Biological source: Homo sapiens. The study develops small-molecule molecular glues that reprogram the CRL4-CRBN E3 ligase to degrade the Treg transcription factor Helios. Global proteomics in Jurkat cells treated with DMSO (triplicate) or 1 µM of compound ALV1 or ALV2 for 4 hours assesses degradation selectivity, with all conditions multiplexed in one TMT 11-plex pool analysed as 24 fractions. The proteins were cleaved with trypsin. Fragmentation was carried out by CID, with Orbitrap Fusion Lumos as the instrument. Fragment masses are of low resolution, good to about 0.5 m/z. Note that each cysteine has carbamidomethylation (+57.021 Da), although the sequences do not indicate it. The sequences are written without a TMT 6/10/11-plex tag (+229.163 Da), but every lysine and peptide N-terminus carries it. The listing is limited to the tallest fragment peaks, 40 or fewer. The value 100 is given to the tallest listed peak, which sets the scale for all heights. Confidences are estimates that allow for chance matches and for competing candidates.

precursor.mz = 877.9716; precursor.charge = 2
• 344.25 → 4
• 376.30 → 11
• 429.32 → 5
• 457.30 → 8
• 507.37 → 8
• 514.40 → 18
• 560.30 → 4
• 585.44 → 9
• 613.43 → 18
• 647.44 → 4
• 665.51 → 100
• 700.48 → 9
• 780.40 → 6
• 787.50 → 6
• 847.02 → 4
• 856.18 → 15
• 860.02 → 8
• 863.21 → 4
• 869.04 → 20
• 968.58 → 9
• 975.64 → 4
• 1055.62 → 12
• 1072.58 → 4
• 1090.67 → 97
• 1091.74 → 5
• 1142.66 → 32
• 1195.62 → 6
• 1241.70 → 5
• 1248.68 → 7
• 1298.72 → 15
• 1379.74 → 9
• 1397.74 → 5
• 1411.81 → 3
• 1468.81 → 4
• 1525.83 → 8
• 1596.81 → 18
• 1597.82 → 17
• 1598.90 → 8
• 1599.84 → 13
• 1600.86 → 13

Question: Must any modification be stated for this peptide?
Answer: No reportable modification.

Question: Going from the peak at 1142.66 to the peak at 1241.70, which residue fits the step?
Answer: Taking the difference yields 99.04, in agreement with valine (V), residue mass 99.07.

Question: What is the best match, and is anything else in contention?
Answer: GGLGVSSSTDGTMK
How sure: confident, 99%

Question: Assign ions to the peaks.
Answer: y4 = 665.51 | b10 = 1090.67 | y9 = 1142.66 | precursor-H2O++ = 869.04 | b5 = 613.43 | b4 = 514.40 | y11 = 1298.72 | y8 = 1055.62 | y1 = 376.30 | b13 = 1379.74 | b6 = 700.48 | y7 = 968.58 | a5 = 585.44 | y2 = 507.37 | b3 = 457.30 | b12 = 1248.68 | b7 = 787.50 | y5 = 780.40 | b10 isotope = 1091.74 | a3 = 429.32 | y10 = 1241.70 | b2 = 344.25 | y13 = 1468.81 | b10-H2O = 1072.58 | y4-H2O = 647.44 | b9 = 975.64 | y12 = 1411.81